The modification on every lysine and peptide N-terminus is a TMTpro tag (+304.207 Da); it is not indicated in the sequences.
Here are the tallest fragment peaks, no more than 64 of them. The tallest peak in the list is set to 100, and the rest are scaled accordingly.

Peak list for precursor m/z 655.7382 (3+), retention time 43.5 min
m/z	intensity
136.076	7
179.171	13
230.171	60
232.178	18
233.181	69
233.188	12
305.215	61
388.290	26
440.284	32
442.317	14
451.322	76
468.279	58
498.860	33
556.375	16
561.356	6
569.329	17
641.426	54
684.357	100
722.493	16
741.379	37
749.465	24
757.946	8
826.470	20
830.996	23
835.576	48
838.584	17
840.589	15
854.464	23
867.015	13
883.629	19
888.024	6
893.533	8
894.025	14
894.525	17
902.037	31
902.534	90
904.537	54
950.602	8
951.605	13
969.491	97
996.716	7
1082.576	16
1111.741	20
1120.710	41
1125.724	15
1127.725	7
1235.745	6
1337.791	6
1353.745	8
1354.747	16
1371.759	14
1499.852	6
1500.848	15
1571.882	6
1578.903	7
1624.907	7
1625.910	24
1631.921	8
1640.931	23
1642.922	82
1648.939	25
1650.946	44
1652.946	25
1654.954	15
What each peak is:
451.322	y1
883.629	y2
442.317	y2++
996.716	y3
498.860	y3++
1111.741	y4
556.375	y4++
641.426	y6++
749.465	y8++
468.279	b1
569.329	b2
684.357	b3
741.379	b4
854.464	b5
969.491	b6
1082.576	b7
757.946	b8++
440.284	a1
826.470	a5
136.076	imm Y
305.215	whole tag
Leading candidate: YTDGIDLKK, probability 99%
Modifications: only the fixed ones | Precursor mass error: +8.3 ppm | Backbone bonds with an ion: 8 of 8 | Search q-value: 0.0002 | Protein match: Collagen alpha-5(VI) chain (Col6a5, A6H584) | Location: 531-539 | Taxon: Mus musculus | Observed mass: 1964.193 Da

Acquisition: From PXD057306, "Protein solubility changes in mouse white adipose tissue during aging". Sampled organism(s): Mus musculus. The study examines how protein solubility (the insoluble proteome) changes in mouse white adipose tissue with aging. Soluble and insoluble tissue fractions were labeled with 18-plex TMT, pooled into one mix, and analyzed as a series of basic pH reverse phase fractions. Conditions of this sample: run type: fraction series; material: white adipose tissue; fraction: basic pH reverse phase fraction 34. Cleavage enzyme: trypsin. The instrument was Q Exactive HF, and the fragmentation method was HCD.